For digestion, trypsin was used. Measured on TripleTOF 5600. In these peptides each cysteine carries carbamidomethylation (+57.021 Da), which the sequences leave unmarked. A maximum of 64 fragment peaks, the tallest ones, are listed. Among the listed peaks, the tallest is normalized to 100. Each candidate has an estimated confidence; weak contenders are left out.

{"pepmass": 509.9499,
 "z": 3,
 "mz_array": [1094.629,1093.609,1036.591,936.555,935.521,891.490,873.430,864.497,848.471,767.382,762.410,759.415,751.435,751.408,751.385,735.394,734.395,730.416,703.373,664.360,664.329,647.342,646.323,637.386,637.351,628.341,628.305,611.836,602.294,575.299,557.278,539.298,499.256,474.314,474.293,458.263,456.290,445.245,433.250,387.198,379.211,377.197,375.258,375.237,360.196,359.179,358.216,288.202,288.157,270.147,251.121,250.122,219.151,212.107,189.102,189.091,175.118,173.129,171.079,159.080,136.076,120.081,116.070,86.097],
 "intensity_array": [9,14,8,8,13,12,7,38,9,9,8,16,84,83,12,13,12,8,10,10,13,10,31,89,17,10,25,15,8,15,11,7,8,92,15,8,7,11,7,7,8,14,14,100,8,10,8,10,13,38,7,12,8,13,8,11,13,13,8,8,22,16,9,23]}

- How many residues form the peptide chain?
  Peptide length = 14 residues.

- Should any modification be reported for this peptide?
  No modifications to list.

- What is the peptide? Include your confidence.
  STVFGTALNYVSLR (near certain, 99%)

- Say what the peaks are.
  86.10 Imm-L/I; 120.08 Imm-F; 136.08 Imm-Y; 171.08 b2-H2O+; 175.12 y1+; 270.15 b3-H2O+; 288.16 b3+; 288.20 y2+; 375.24 y3+; 456.29 y4-H2O+; 611.84 y11-H2O++; 646.32 b7-H2O+; 664.33 b7+; 734.40 y6-NH3+; 751.41 y6+; 759.42 b8-H2O+; 864.50 y7+; 873.43 b9-H2O+; 935.52 y8+; 1036.59 y9+; 1093.61 y10+